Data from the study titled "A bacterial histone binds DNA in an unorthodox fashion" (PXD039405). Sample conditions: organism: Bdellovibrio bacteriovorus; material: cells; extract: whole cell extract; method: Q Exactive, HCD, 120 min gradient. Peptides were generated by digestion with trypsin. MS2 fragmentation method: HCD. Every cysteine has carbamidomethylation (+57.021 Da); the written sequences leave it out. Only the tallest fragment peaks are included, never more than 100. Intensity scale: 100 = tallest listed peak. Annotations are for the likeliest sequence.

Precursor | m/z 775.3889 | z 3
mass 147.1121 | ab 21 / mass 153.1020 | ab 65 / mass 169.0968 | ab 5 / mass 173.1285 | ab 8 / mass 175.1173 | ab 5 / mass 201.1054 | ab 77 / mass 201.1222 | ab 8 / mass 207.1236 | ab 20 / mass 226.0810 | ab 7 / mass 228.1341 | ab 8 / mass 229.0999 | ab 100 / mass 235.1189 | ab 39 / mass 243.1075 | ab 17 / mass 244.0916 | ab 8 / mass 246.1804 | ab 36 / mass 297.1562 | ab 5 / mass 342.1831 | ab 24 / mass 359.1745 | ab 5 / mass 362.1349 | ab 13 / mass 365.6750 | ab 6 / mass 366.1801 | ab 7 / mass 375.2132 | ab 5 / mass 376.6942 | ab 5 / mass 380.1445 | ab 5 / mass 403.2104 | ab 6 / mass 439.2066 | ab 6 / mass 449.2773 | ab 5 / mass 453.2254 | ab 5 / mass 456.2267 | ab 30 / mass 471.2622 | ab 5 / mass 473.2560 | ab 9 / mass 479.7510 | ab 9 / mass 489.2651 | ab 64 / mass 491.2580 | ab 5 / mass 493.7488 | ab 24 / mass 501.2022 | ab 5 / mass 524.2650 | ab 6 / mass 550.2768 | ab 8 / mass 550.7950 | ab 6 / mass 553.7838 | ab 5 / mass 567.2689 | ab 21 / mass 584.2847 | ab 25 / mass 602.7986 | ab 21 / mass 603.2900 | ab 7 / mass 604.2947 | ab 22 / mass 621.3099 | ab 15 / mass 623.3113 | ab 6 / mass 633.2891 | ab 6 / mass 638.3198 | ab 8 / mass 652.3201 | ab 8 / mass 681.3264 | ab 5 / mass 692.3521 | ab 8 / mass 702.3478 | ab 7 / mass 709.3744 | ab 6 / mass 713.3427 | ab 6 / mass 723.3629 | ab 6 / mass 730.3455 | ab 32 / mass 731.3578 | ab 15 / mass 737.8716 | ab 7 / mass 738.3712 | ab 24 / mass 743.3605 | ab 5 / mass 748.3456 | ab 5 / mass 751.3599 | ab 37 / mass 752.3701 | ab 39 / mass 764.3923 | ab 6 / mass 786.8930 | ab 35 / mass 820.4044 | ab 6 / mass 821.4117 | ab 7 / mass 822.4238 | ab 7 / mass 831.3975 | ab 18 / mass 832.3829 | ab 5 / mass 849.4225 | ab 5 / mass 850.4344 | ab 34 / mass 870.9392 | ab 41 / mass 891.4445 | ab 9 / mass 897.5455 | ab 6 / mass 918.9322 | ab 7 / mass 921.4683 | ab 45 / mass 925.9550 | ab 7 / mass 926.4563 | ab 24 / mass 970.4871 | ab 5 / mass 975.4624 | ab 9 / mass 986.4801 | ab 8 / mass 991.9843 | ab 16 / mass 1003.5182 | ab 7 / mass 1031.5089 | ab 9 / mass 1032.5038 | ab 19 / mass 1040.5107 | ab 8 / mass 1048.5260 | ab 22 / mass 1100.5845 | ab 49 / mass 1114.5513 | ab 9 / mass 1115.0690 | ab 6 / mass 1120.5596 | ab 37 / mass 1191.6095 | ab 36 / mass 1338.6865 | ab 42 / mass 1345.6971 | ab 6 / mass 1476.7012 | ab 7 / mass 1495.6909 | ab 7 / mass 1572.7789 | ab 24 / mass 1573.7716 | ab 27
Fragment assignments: 147.1121 y_1; 246.1804 y_2; 489.2651 y_5; 604.2947 y_6; 751.3599 y_7; 850.4344 y_8; 921.4683 y_9; 1120.5596 y_11; 1191.6095 y_12; 1338.6865 y_13; 738.3712 y_14^2; 1572.7789 y_15; 786.8930 y_15^2; 822.4238 y_16^2; 870.9392 y_17^2; 991.9843 y_19^2; 1048.5260 y_20^2; 229.0999 b_2; 342.1831 b_3; 456.2267 b_4; 584.2847 b_5; 681.3264 b_6; 752.3701 b_7; 849.4225 b_8; 986.4801 b_9; 493.7488 b_9^2; 602.7986 b_11^2; 638.3198 b_12^2; 702.3478 b_13^2; 737.8716 b_14^2; 1573.7716 b_15; 975.4624 b_19^2; 471.2622 y_5-18; 1031.5089 y_10-18; 1032.5038 y_10-17; 925.9550 y_18-18^2; 926.4563 y_18-17^2; 439.2066 b_4-17; 567.2689 b_5-17; 201.1054 a_2; 169.0968 int PA; 207.1236 int PH-28; 226.0810 int GGE-18; 228.1341 int IN; 235.1189 int PH; 243.1075 int NQ; 244.0916 int GGE; 297.1562 int QPA; 359.1745 int MIN; 403.2104 int PAPH; 453.2254 int APHF; 550.2768 int PAPHF; 621.3099 int PAPHFA; 652.3201 int PHFAAQ
Shortlist: {"PMINQPAPHFAAQAVFDGGEVK": "very strong, 99%"}
Modifications: none
Share of listed intensity explained: 73%
Bonds covered: 19 of 21
Species: Bdellovibrio bacteriovorus
Order not fixed by the main ion series: P1-M2